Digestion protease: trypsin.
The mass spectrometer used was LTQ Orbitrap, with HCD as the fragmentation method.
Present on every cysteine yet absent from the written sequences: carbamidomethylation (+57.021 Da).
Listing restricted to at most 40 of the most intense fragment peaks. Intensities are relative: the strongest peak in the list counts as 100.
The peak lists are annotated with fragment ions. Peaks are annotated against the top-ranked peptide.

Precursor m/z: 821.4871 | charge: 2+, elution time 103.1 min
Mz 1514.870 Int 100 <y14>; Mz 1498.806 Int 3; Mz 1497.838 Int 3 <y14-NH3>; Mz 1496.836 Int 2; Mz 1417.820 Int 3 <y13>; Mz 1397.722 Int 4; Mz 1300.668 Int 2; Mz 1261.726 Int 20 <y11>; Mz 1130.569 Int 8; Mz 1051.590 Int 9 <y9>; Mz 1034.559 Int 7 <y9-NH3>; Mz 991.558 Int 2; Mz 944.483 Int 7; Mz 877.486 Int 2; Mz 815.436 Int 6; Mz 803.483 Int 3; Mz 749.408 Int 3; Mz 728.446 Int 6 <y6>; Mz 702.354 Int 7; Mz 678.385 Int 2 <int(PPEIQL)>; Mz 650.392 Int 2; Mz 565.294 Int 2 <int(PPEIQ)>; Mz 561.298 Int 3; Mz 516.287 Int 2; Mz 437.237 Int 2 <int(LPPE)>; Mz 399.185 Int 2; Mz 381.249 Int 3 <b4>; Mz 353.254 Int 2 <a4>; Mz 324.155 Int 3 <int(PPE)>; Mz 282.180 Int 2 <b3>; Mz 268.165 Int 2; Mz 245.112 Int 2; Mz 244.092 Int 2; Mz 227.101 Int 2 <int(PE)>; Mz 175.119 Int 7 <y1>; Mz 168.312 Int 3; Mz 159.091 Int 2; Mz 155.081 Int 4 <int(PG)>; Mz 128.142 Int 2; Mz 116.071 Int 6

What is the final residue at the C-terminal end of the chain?
Residue: arginine (R).

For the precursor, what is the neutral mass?
The value is 1640.960 Da, the product of (m/z − 1.00728) and 2.

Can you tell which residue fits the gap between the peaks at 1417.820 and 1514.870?
Gap 97.050: proline (P), residue mass 97.053.

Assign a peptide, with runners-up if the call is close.
[+28.0313]-VPGVPLPPEIQLAQR
Chance of being right: 90%
Lower-ranked matches: none close

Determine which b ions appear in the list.
b3 and b4.

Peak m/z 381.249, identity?
Ion: b4. m/z: 381.249. Corresponds to the first 4 residues (VPGV), charge 1+.

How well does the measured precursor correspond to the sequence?
Against the calculated m/z of 821.4880, the error is -1.1 ppm.

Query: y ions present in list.
y1, y6, y9, y11, y13 and y14.